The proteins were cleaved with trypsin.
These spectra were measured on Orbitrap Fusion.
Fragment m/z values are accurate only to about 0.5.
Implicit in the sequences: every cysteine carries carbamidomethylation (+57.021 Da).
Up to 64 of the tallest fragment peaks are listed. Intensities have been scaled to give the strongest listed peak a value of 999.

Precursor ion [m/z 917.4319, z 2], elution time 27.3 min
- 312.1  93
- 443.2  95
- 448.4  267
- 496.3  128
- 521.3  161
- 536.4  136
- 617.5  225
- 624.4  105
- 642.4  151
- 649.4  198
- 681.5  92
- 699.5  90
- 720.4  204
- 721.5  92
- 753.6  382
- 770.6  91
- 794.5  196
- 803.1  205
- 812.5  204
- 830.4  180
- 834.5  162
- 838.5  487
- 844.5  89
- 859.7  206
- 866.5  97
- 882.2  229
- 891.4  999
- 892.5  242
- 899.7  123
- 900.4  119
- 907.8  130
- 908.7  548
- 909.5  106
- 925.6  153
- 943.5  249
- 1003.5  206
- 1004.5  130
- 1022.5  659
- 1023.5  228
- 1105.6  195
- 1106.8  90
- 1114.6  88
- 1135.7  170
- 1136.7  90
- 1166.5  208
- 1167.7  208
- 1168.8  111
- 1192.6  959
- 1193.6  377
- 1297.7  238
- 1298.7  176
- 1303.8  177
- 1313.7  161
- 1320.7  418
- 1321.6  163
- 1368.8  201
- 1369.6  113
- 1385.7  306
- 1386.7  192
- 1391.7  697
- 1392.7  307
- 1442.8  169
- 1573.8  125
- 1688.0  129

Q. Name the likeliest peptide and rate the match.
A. SAGGGIAQGLMGNAQEMNK
Confidence in the match: 99%

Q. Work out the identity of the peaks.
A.
312.1 b5-18
443.2 b6
496.3 b7-18
521.3 y4
624.4 b8-18
642.4 b8
649.4 y5
699.5 b9
720.4 y6
721.5 y6 M+1
794.5 b10-18
812.5 b10
834.5 y7
838.5 y17^2
891.4 y8
892.5 y8 M+1
908.7 precursor-18^2
925.6 b11-18
943.5 b11
1022.5 y9
1023.5 y9 M+1
1114.6 b13
1135.7 y10
1136.7 y10 M+1
1167.7 b14-18
1168.8 b14-18 M+1
1192.6 y11
1193.6 y11 M+1
1313.7 b15
1320.7 y12
1321.6 y12 M+1
1391.7 y13
1392.7 y13 M+1
1442.8 b16
1573.8 b17

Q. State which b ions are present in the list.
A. b6, b8, b9, b10, b11, b13, b15, b16 and b17.

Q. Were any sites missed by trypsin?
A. Missed sites: 0.